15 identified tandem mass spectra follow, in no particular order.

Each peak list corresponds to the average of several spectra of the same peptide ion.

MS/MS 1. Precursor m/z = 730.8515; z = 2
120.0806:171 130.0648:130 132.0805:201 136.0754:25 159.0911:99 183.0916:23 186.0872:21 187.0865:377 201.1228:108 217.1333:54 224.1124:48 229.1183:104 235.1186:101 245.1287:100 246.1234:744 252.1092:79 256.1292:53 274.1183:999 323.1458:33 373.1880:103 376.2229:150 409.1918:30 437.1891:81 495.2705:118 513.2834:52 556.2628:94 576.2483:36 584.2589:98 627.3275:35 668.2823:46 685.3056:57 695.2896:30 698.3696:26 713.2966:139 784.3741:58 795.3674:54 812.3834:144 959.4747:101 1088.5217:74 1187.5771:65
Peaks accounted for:
mz,ion
376.2229,y3 +PFL
513.2834,y4 +H
627.3275,y5 +N
698.3696,y6 +A
959.4747,y8 +FN
1088.5217,y9 +E
1187.5771,y10 +V
274.1183,b2 +SW
373.1880,b3 +V
495.2705,y4-H2O
795.3674,y7-NH3
246.1234,a2
186.0872,internal-NA
201.1228,internal-VE-CO
217.1333,internal-PF-CO
224.1124,internal-NH-CO
229.1183,internal-VE
235.1186,internal-HP
245.1287,internal-PF
252.1092,internal-NH
323.1458,internal-ANH
437.1891,internal-NANH
120.0806,Imm-F
159.0911,Imm-W
Proposed sequence: SWVEFNANHPFL, probability 99%
Modified residues: none | Elemental formula: C70H93N17O18 | Intensity explained: 70% | Bonds covered: 7 of 11

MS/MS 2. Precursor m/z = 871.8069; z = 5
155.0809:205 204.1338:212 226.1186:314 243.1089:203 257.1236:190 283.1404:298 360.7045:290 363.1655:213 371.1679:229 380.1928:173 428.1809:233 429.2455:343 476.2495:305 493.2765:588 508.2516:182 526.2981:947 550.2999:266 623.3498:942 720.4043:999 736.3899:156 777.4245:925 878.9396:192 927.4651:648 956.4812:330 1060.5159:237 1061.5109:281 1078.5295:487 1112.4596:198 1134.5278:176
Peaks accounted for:
mz,ion
204.1338,y2 +GK
429.2455,y4 +PQ
526.2981,y5 +P
623.3498,y6 +P
720.4043,y7 +P
360.7045,y7++
777.4245,y8 +G
878.9396,y17++
927.4651,y18++ +P
283.1404,b3 +QGP
380.1928,b4 +P
493.2765,b5 +L
550.2999,b6 +G
1078.5295,b11
363.1655,b4-NH3
476.2495,b5-NH3
1060.5159,b11-H2O
155.0809,internal-GP
226.1186,internal-QP
243.1089,internal-NQ
257.1236,internal-QQ
371.1679,internal-GGQQ
428.1809,internal-PSAGD
508.2516,internal-PQQGP
1061.5109,b11-H2O isotope
Proposed sequence: QGPPLGGQQSQPSAGDGNQDDGPQQGPPQQGGQQQQGPPPPQGK, probability 90%
Modified residues: none | Elemental formula: C179H276N60O68 | Intensity explained: 92% | Bonds covered: 13 of 43

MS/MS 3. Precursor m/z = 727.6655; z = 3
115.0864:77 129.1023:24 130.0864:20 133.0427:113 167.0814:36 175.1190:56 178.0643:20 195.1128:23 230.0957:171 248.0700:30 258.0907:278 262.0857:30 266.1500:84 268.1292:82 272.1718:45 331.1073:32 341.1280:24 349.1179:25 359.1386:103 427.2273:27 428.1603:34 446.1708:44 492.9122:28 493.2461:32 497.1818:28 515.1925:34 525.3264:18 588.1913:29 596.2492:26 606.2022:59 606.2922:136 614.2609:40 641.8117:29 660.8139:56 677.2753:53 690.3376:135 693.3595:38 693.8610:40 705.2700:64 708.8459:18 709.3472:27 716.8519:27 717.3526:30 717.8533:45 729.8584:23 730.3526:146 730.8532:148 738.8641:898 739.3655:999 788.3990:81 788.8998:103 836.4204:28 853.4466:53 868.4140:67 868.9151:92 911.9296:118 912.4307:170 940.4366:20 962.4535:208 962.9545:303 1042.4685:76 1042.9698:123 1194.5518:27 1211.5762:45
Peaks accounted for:
mz,ion
175.1190,y1 +R
272.1718,y2 +P
525.3264,y4 +PR
853.4466,y7 +PC[+57.0215]A
427.2273,y7++
1211.5762,y10 +PC[+57.0215]T
606.2922,y10++
641.8117,y11++ +A
690.3376,y12++ +P
738.8641,y13++ +P
788.3990,y14++ +V
868.4140,y15++ +C[+57.0215]
911.9296,y16++ +S
962.4535,y17++ +T
1042.4685,y18++ +C[+57.0215]
258.0907,b2 +PC[+57.0215]
359.1386,b3 +T
446.1708,b4 +S
606.2022,b5 +C[+57.0215]
705.2700,b6 +V
739.3655,y6-NH3
836.4204,y7-NH3
1194.5518,y10-NH3
729.8584,y13-H2O++
730.3526,y13-NH3++
341.1280,b3-H2O
428.1603,b4-H2O
588.1913,b5-H2O
230.0957,a2
677.2753,a6
195.1128,internal-PP
248.0700,internal-SC[+57.0215]
262.0857,internal-C[+57.0215]T
266.1500,internal-PPA
331.1073,internal-C[+57.0215]TS-H2O
349.1179,internal-C[+57.0215]TS
133.0427,Imm-C(cam)
730.8532,y13-NH3++ isotope
788.8998,y14++ isotope
868.9151,y15++ isotope
912.4307,y16++ isotope
962.9545,y17++ isotope
1042.9698,y18++ isotope
Proposed sequence: PC[+57.0215]TSC[+57.0215]VPPAPC[+57.0215]TPC[+57.0215]APRPR, probability 99%
Modified residues: carbamidomethylation on C2, carbamidomethylation on C5, carbamidomethylation on C11 and carbamidomethylation on C14 | Elemental formula: C89H145N29O27S4 | Intensity explained: 88% | Bonds covered: 13 of 18

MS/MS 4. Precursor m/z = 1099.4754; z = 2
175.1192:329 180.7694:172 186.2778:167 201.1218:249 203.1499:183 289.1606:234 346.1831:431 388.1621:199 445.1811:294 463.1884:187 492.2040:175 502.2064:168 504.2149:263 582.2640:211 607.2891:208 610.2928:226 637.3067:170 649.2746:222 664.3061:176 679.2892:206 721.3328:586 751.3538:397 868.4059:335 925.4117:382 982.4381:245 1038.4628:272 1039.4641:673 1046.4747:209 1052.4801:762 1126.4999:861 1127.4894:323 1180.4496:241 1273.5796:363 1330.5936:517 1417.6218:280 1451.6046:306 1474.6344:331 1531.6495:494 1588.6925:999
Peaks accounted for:
mz,ion
175.1192,y1 +R
289.1606,y3 +GG
346.1831,y4 +G
607.2891,y7 +GGF
664.3061,y8 +G
721.3328,y9 +G
868.4059,y10 +F
982.4381,y12 +GG
1039.4641,y13 +G
1126.4999,y14 +S
1273.5796,y15 +F
637.3067,y15++
1417.6218,y17 +SG
1474.6344,y18 +G
1531.6495,y19 +G
1588.6925,y20 +G
463.1884,b6
388.1621,b5-H2O
445.1811,b6-H2O
649.2746,b8-H2O
1127.4894,y14 isotope
Proposed sequence: FGGGSGFGGGSGFSGGGFGGGGFGGGR, probability 99%
Modified residues: none | Elemental formula: C96H128N30O31 | Intensity explained: 61% | Bonds covered: 16 of 26

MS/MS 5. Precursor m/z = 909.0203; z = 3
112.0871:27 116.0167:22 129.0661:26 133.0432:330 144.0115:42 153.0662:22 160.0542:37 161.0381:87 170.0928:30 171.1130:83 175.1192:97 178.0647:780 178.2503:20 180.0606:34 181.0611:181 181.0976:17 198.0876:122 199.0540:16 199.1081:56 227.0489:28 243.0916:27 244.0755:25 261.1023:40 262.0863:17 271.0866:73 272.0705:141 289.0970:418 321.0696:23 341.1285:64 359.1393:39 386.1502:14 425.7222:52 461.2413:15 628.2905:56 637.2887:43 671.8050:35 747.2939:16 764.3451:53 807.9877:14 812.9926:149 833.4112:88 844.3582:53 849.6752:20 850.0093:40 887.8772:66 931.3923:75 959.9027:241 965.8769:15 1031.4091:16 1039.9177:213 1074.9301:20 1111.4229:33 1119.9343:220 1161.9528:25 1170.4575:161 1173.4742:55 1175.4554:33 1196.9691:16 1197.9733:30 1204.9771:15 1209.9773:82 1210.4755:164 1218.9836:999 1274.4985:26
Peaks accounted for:
mz,ion
175.1192,y1 +R
425.7222,y6++
461.2413,y7++ +A
628.2905,y10++ +SSC[+57.0215]
671.8050,y11++ +S
764.3451,y13++ +GQ
844.3582,y14++ +C[+57.0215]
887.8772,y15++ +S
931.3923,y16++ +S
959.9027,y17++ +G
1039.9177,y18++ +C[+57.0215]
1119.9343,y19++ +C[+57.0215]
1170.4575,y20++ +T
1218.9836,y21++ +P
812.9926,y21+++
289.0970,b2 +C[+57.0215]Q
386.1502,b3 +P
637.2887,y4-NH3
833.4112,y6-NH3
1031.4091,y18-NH3++
1111.4229,y19-NH3++
1161.9528,y20-NH3++
1209.9773,y21-H2O++
1210.4755,y21-NH3++
1274.4985,y22-NH3++
271.0866,b2-H2O
272.0705,b2-NH3
133.0432,a1
261.1023,a2
171.1130,internal-PT-CO
181.0976,internal-PT-H2O
199.1081,internal-PT
244.0755,internal-TC[+57.0215]-H2O
262.0863,internal-TC[+57.0215]
321.0696,internal-C[+57.0215]C[+57.0215]
341.1285,internal-PTC[+57.0215]-H2O
359.1393,internal-PTC[+57.0215]
112.0871,Imm-R-NH3
Proposed sequence: C[+57.0215]QPTC[+57.0215]C[+57.0215]GSSC[+57.0215]GQSSSC[+57.0215]APVYC[+57.0215]RR, probability 99%
Modified residues: carbamidomethylation on C1, carbamidomethylation on C5, carbamidomethylation on C6, carbamidomethylation on C10, carbamidomethylation on C16 and carbamidomethylation on C21 | Elemental formula: C102H165N37O39S6 | Intensity explained: 71% | Bonds covered: 14 of 22

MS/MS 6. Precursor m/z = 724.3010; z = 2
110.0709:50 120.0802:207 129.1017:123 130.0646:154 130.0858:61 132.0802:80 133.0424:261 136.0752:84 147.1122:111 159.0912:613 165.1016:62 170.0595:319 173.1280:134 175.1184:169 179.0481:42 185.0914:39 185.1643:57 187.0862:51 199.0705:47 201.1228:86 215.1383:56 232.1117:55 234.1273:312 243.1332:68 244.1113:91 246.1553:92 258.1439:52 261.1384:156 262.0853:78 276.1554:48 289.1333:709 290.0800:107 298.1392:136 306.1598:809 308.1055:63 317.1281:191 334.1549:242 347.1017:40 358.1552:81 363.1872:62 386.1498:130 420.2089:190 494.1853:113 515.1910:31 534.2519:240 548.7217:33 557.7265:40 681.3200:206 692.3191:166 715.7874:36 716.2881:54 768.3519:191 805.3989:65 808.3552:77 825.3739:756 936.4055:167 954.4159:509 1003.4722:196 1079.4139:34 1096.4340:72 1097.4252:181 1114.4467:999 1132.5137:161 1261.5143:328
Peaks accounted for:
mz,ion
147.1122,y1 +K
276.1554,y2 +E
363.1872,y3 +S
420.2089,y4 +G
534.2519,y5 +N
681.3200,y6 +F
768.3519,y7 +S
825.3739,y8 +G
954.4159,y9 +E
1114.4467,y10 +C[+57.0215]
557.7265,y10++
1261.5143,y11 +F
334.1549,b2 +WF
494.1853,b3 +C[+57.0215]
129.1017,y1-H2O
130.0858,y1-NH3
258.1439,y2-H2O
936.4055,y9-H2O
1096.4340,y10-H2O
1097.4252,y10-NH3
548.7217,y10-H2O++
306.1598,a2
715.7874,precursor-NH3++
262.0853,internal-C[+57.0215]E-CO
290.0800,internal-C[+57.0215]E
308.1055,internal-FC[+57.0215]
347.1017,internal-C[+57.0215]EG
120.0802,Imm-F
133.0424,Imm-C(cam)
159.0912,Imm-W
716.2881,precursor-NH3++ isotope
Proposed sequence: WFC[+57.0215]EGSFNGSEK, probability 99%
Modified residues: carbamidomethylation on C3 | Elemental formula: C64H86N16O21S | Intensity explained: 63% | Bonds covered: 11 of 11

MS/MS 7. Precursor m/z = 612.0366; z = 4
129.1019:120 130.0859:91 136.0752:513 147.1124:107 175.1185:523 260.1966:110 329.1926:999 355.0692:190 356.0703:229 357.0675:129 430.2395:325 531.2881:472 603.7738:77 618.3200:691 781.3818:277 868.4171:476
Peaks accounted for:
mz,ion
175.1185,y1 +R
329.1926,y3 +PG
430.2395,y4 +T
531.2881,y5 +T
618.3200,y6 +S
781.3818,y7 +Y
868.4171,y8 +S
136.0752,Imm-Y
Proposed sequence: NVC[+57.0215]VSSSRGGVSC[+57.0215]GGLSYSTTPGR, probability 90%
Modified residues: carbamidomethylation on C3 and carbamidomethylation on C13 | Elemental formula: C97H161N33O37S2 | Intensity explained: 80% | Bonds covered: 7 of 23

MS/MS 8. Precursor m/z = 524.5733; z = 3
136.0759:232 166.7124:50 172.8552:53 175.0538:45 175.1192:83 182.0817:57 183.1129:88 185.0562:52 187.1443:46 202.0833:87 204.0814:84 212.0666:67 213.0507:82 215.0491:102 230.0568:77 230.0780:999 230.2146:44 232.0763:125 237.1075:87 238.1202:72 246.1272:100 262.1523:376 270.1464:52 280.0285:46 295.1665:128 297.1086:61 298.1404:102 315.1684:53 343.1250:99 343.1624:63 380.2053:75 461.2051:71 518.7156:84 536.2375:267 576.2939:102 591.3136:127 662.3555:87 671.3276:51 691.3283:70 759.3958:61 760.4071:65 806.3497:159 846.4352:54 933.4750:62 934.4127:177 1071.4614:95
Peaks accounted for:
mz,ion
175.1192,y1 +R
576.2939,y5
691.3283,y6 +D
806.3497,y7 +D
934.4127,y8 +Q
1071.4614,y9 +H
536.2375,y9++
232.0763,b2 +AC[+57.0215]
204.0814,a2
Proposed sequence: AC[+57.0215]IGVHQDDC[+57.0215]AIGR, probability 99%
Modified residues: carbamidomethylation on C2 and carbamidomethylation on C10 | Elemental formula: C62H102N22O22S2 | Intensity explained: 22% | Bonds covered: 7 of 13

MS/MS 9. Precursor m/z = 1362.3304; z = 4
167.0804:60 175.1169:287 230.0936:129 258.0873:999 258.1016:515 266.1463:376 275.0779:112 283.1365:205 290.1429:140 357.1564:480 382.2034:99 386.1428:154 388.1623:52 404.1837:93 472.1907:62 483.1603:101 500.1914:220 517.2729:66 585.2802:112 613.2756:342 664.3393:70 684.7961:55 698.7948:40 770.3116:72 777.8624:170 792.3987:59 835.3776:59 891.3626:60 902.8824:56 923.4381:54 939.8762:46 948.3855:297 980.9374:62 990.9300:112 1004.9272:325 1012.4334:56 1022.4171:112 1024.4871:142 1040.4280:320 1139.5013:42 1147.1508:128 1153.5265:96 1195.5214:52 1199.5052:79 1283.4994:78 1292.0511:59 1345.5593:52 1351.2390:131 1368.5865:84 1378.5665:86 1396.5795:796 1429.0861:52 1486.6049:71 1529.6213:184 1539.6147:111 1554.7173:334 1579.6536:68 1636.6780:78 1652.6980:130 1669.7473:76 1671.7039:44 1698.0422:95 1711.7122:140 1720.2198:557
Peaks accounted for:
mz,ion
175.1169,y1 +R
290.1429,y2 +D
404.1837,y3 +N
517.2729,y4 +L
664.3393,y5 +F
792.3987,y6 +Q
923.4381,y7 +M
1024.4871,y8 +T
1153.5265,y9 +E
1554.7173,y13
777.8624,y13++
258.0873,b2 +PC[+57.0215]
357.1564,b3 +V
1022.4171,b9
1283.4994,b11 +C[+57.0215]T
1396.5795,b12 +L
698.7948,b12++
891.3626,b16++
948.3855,b17++ +N
1004.9272,b18++ +I
1195.5214,b22++
1378.5665,b12-H2O
939.8762,b17-NH3++
230.0936,a2
1368.5865,a12
275.0779,internal-C[+57.0215]N
283.1365,internal-PAN
382.2034,internal-PANV
386.1428,internal-PGAC[+57.0215]
388.1623,internal-C[+57.0215]NI
500.1914,internal-PGAC[+57.0215]N
613.2756,internal-PGAC[+57.0215]NI
Proposed sequence: PC[+57.0215]VPPSC[+57.0215]HSC[+57.0215]TLPGAC[+57.0215]NIPANVSNC[+57.0215]NWFC[+57.0215]EGSFNGSEKETMQFLNDR, probability 90%
Modified residues: carbamidomethylation on C2, carbamidomethylation on C7, carbamidomethylation on C10, carbamidomethylation on C16, carbamidomethylation on C25 and carbamidomethylation on C29 | Elemental formula: C227H341N67O76S7 | Intensity explained: 60% | Bonds covered: 19 of 46

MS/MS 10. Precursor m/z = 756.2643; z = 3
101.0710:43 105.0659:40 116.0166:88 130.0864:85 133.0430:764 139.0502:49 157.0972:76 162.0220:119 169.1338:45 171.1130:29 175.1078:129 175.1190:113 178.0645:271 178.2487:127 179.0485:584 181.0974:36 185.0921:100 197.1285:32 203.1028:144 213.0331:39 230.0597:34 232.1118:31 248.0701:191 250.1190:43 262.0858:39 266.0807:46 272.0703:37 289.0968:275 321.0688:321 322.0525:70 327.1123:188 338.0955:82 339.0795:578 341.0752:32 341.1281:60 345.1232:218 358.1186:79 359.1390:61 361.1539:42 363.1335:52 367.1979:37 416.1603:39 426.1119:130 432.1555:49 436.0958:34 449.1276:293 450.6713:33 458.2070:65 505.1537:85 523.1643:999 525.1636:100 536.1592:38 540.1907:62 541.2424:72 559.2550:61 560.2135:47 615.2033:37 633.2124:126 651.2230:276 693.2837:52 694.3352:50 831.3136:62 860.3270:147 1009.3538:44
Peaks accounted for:
mz,ion
179.0485,y1 +C[+57.0215]
339.0795,y2 +C[+57.0215]
426.1119,y3 +S
203.1028,b2 +TT
363.1335,b3 +C[+57.0215]
523.1643,b4 +C[+57.0215]
651.2230,b5 +Q
1009.3538,b8 +PTC[+57.0215]
321.0688,y2-H2O
185.0921,b2-H2O
345.1232,b3-H2O
505.1537,b4-H2O
633.2124,b5-H2O
831.3136,b7-H2O
175.1078,a2
230.0597,internal-SC[+57.0215]-H2O
248.0701,internal-SC[+57.0215]
262.0858,internal-TC[+57.0215]
289.0968,internal-C[+57.0215]Q
341.1281,internal-PTC[+57.0215]-H2O
359.1390,internal-PTC[+57.0215]
361.1539,internal-TC[+57.0215]V
449.1276,internal-C[+57.0215]C[+57.0215]Q
458.2070,internal-PTC[+57.0215]V
536.1592,internal-SC[+57.0215]C[+57.0215]Q
559.2550,internal-PTC[+57.0215]VT
101.0710,Imm-Q
133.0430,Imm-C(cam)
Proposed sequence: TTC[+57.0215]C[+57.0215]QPTC[+57.0215]VTSC[+57.0215]C[+57.0215]QPSC[+57.0215]C[+57.0215], probability 90%
Modified residues: carbamidomethylation on C3, carbamidomethylation on C4, carbamidomethylation on C8, carbamidomethylation on C12, carbamidomethylation on C13, carbamidomethylation on C17 and carbamidomethylation on C18 | Elemental formula: C82H135N27O34S7 | Intensity explained: 70% | Bonds covered: 8 of 17

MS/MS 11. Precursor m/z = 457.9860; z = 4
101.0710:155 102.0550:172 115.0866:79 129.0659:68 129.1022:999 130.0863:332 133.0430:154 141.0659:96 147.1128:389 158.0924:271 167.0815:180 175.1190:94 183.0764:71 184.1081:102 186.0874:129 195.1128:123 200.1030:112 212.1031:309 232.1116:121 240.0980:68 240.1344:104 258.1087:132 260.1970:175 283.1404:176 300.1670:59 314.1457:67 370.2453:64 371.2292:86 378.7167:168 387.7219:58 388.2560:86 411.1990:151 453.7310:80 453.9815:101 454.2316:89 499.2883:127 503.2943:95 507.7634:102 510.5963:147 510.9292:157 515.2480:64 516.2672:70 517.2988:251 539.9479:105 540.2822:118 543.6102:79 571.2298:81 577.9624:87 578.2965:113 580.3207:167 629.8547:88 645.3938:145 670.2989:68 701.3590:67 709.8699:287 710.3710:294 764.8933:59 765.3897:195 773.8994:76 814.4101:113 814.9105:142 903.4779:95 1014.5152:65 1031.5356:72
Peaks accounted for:
mz,ion
147.1128,y1 +K
260.1970,y2 +I
388.2560,y3 +Q
517.2988,y4 +E
645.3938,y5 +K
387.7219,y6++ +E
903.4779,y7 +E
1031.5356,y8 +Q
516.2672,y8++
580.3207,y9++ +K
629.8547,y10++ +V
709.8699,y11++ +C[+57.0215]
773.8994,y12++ +Q
539.9479,y13+++ +A
577.9624,y14+++ +N
212.1031,b2 +PN
283.1404,b3 +A
411.1990,b4 +Q
571.2298,b5 +C[+57.0215]
670.2989,b6 +V
129.1022,y1-H2O
130.0863,y1-NH3
370.2453,y3-H2O
371.2292,y3-NH3
499.2883,y4-H2O
378.7167,y6-H2O++
1014.5152,y8-NH3
507.7634,y8-NH3++
701.3590,y11-NH3++
764.8933,y12-H2O++
765.3897,y12-NH3++
184.1081,a2
453.7310,precursor-NH3++++
158.0924,internal-NA-CO
186.0874,internal-NA
200.1030,internal-AQ
240.0980,internal-QE-H2O
258.1087,internal-QE
314.1457,internal-NAQ
515.2480,internal-KQEE
101.0710,Imm-Q
102.0550,Imm-E
133.0430,Imm-C(cam)
453.9815,precursor-NH3++++ isotope
454.2316,precursor-NH3++++ 2nd isotope
540.2822,y13+++ isotope
578.2965,y14+++ isotope
710.3710,y11++ isotope
Proposed sequence: PNAQC[+57.0215]VKQEEKEQIK, probability 99%
Modified residues: carbamidomethylation on C5 | Elemental formula: C76H129N23O27S | Intensity explained: 81% | Bonds covered: 14 of 14

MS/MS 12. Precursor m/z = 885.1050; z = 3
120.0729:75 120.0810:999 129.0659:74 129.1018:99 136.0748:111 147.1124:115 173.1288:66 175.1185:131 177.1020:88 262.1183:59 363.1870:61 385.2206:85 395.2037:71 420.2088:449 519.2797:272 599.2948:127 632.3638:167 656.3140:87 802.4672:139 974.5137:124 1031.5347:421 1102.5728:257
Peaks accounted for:
mz,ion
147.1124,y1 +K
363.1870,y3 +SE
420.2088,y4 +G
519.2797,y5 +V
632.3638,y6 +L
802.4672,y8 +GL
974.5137,y10 +GD
1031.5347,y11 +G
1102.5728,y12 +A
129.1018,y1-H2O
395.2037,b6-H2O
599.2948,b8-H2O
656.3140,b9-H2O
129.0659,internal-GA
262.1183,internal-GFG
120.0810,Imm-F
Proposed sequence: GGGLGAGFGGGLGAGFGGGFAGGDGLLVGSEK, probability 90%
Modified residues: none | Elemental formula: C117H177N33O38 | Intensity explained: 86% | Bonds covered: 9 of 31

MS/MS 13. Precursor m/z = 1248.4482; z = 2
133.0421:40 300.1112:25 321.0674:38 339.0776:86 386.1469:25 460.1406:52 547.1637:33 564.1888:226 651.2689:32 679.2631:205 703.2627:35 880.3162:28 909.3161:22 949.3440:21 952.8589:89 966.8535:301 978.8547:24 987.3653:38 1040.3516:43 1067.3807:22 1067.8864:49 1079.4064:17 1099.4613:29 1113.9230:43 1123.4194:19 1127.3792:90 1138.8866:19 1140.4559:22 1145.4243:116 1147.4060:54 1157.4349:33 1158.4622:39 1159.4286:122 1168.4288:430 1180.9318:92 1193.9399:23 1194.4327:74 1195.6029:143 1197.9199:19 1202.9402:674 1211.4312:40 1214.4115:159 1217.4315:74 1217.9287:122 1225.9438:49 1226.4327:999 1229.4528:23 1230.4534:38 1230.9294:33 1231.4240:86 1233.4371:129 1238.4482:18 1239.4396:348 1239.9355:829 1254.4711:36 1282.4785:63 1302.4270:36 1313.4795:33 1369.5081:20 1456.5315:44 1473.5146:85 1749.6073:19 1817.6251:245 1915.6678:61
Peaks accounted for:
mz,ion
339.0776,y2 +C[+57.0215]C[+57.0215]
564.1888,y4 +PQ
880.3162,y6 +C[+57.0215]R
1040.3516,y7 +C[+57.0215]
1127.3792,y8 +S
1214.4115,y9 +S
1313.4795,y10 +V
1473.5146,y11 +C[+57.0215]
1817.6251,y14 +PSC[+57.0215]
909.3161,y14++
987.3653,y15++ +R
1067.3807,y16++ +C[+57.0215]
1147.4060,y17++ +C[+57.0215]
1197.9199,y18++ +T
679.2631,b5
1282.4785,b10
1369.5081,b11 +S
1456.5315,b12 +S
966.8535,b15++ +C[+57.0215]C[+57.0215]R
1079.4064,b17++ +PQ
1159.4286,b18++ +C[+57.0215]
321.0674,y2-H2O
547.1637,y4-NH3
703.2627,y5-NH3
978.8547,y15-NH3++
1138.8866,y17-NH3++
1915.6678,b15-NH3
651.2689,a5
1254.4711,a10
1239.4396,precursor-H2O++
1239.9355,precursor-NH3++
386.1469,internal-PQC[+57.0215]
133.0421,Imm-C(cam)
1067.8864,y16++ isotope
Proposed sequence: TTC[+57.0215]C[+57.0215]RPSC[+57.0215]C[+57.0215]VSSC[+57.0215]C[+57.0215]RPQC[+57.0215]C[+57.0215], probability 99%
Modified residues: carbamidomethylation on C3, carbamidomethylation on C4, carbamidomethylation on C8, carbamidomethylation on C9, carbamidomethylation on C13, carbamidomethylation on C14, carbamidomethylation on C18 and carbamidomethylation on C19 | Elemental formula: C89H150N34O34S8 | Intensity explained: 49% | Bonds covered: 14 of 18

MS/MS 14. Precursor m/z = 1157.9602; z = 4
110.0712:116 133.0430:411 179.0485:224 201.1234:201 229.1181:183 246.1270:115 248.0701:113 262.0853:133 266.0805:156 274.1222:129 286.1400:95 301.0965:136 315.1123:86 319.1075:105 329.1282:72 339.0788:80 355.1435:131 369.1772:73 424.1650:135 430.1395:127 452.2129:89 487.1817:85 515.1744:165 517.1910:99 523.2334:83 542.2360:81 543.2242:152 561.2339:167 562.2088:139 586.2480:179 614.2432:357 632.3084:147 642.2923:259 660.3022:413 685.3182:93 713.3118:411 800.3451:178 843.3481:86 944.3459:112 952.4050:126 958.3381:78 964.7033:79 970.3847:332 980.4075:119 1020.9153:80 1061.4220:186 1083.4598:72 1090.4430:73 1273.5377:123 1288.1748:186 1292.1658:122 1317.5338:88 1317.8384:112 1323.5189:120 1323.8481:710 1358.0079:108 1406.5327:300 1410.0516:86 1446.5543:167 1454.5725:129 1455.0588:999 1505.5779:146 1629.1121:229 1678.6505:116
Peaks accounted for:
mz,ion
179.0485,y1 +C[+57.0215]
266.0805,y2 +S
958.3381,y8
1358.0079,y22++
1406.5327,y23++ +P
1455.0588,y24++ +P
1505.5779,y25++ +T
1629.1121,y27++ +SC[+57.0215]
1678.6505,y28++ +V
1323.8481,y33+++
229.1181,b2 +VE
286.1400,b3 +G
660.3022,b6 +TC[+57.0215]L
1273.5377,b11
248.0701,y2-H2O
1446.5543,y24-NH3++
369.1772,b4-H2O
642.2923,b6-H2O
201.1234,a2
632.3084,a6
246.1270,internal-C[+57.0215]L-CO
262.0853,internal-TC[+57.0215]
274.1222,internal-C[+57.0215]L
301.0965,internal-GTC[+57.0215]-H2O
319.1075,internal-GTC[+57.0215]
355.1435,internal-PPC[+57.0215]
515.1744,internal-PPC[+57.0215]C[+57.0215]
517.1910,internal-PC[+57.0215]C[+57.0215]V
562.2088,internal-C[+57.0215]C[+57.0215]QL
614.2432,internal-PPC[+57.0215]C[+57.0215]V
713.3118,internal-PPC[+57.0215]C[+57.0215]VV
110.0712,Imm-H
133.0430,Imm-C(cam)
Proposed sequence: VEGTC[+57.0215]LPPC[+57.0215]C[+57.0215]VVSC[+57.0215]TPPSC[+57.0215]C[+57.0215]QLHHAEASC[+57.0215]C[+57.0215]RPSYC[+57.0215]GQSC[+57.0215], probability 90%
Modified residues: carbamidomethylation on C5, carbamidomethylation on C9, carbamidomethylation on C10, carbamidomethylation on C14, carbamidomethylation on C19, carbamidomethylation on C20, carbamidomethylation on C29, carbamidomethylation on C30, carbamidomethylation on C35 and carbamidomethylation on C39 | Elemental formula: C182H286N58O64S10 | Intensity explained: 66% | Bonds covered: 12 of 38

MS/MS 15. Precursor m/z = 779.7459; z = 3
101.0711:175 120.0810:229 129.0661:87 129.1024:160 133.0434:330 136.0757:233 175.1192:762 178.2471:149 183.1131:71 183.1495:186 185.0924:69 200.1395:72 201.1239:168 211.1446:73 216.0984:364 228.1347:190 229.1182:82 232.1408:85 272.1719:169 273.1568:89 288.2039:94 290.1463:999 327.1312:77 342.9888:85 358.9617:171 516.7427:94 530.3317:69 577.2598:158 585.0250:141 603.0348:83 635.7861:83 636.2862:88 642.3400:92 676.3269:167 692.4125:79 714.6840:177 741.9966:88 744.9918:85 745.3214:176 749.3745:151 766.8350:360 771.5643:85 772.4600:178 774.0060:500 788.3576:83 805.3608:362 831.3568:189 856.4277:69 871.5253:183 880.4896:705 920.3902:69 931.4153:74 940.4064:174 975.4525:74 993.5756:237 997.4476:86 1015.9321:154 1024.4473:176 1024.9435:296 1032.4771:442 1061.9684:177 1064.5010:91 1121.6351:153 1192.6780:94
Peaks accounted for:
mz,ion
175.1192,y1 +R
232.1408,y2 +G
692.4125,y6
880.4896,y8 +TS
993.5756,y9 +I
1121.6351,y10 +Q
1192.6780,y11 +A
805.3608,b7
975.4525,b9 +IG
1032.4771,b10 +G
516.7427,b10++
228.1347,internal-IGG
101.0711,Imm-Q
120.0810,Imm-F
Proposed sequence: RM[+15.9949]ISEGDIGGIAQITSSLFLGR, probability 90%
Modified residues: oxidation on M2 | Elemental formula: C100H169N29O33S | Intensity explained: 31% | Bonds covered: 10 of 21

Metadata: The sample was sourced from Homo sapiens. Fragmentation | HCD.